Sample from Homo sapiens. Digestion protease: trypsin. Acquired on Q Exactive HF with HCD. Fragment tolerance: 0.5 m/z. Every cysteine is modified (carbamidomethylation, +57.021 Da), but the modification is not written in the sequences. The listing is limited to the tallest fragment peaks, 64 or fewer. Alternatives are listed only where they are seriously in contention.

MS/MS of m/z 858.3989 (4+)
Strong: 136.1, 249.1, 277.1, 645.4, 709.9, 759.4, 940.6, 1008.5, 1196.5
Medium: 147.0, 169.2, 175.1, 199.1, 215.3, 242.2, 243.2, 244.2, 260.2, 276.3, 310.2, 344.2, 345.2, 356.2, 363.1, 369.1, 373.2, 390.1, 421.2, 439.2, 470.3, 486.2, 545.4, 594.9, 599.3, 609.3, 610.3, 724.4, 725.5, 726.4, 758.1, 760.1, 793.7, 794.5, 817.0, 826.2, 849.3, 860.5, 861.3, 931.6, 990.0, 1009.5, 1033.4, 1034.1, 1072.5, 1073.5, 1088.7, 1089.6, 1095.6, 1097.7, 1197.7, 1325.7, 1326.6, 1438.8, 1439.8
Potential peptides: {"GSDASDFDISEIQSVCSDVETVPQTHRPTPR": "99%"}
Modified residues: only the fixed ones
Formula: C142H224N42O55S
Theoretical neutral mass: 3429.5743 Da
Share of listed intensity explained: 44%
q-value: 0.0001
Fragment ions: 175.1 (y1) | 242.2 (b3-H2O) | 260.2 (b3) | 356.2 (y3-NH3) | 373.2 (y3) | 390.1 (a5) | 470.3 (y4) | 545.4 (y9^2) | 594.9 (y10^2) | 609.3 (y5-NH3) | 610.3 (y5-NH3 iso1) | 645.4 (y11^2) | 709.9 (y12^2) | 759.4 (y13^2) | 817.0 (y14^2) | 860.5 (y15^2) | 931.6 (y16-H2O^2) | 940.6 (y16^2) | 990.0 (y17^2) | 1033.4 (y18^2) | 1072.5 (y9-NH3) | 1073.5 (y9-NH3 iso1) | 1088.7 (y19-H2O^2) | 1097.7 (y19^2) | 1325.7 (b25-H2O^2)